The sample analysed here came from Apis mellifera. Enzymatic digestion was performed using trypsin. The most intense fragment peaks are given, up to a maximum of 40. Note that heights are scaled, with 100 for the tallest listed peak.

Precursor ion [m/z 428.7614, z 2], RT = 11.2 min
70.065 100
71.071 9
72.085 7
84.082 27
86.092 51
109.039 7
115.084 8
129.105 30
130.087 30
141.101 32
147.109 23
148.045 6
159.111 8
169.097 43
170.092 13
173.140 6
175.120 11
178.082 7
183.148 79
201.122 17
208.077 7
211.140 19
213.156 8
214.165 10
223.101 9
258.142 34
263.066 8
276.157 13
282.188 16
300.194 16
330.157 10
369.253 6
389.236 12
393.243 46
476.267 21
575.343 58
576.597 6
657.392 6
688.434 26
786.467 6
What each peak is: 147.11 -> y1, 276.16 -> y2, 389.24 -> y3, 476.27 -> y4, 575.34 -> y5, 688.43 -> y6, 393.24 -> y7++, 169.10 -> b2, 282.19 -> b3, 129.11 -> y1-H2O, 130.09 -> y1-NH3, 258.14 -> y2-H2O, 141.10 -> a2, 201.12 -> SI internal, 213.16 -> IV internal, 300.19 -> IVS internal, 70.07 -> imm(P), 84.08 -> imm(K-NH3), 71.07 -> imm(P) isotope
Sequences that fit:
1) APIVSIEK (99%)
Chemical formula: C39H69N9O12; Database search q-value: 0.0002; Source protein: Tubulin alpha chain (LOC724291, A0A7M7MT55); Species: Apis mellifera; Observed mass: 855.508 Da; Stretches of unproven order: none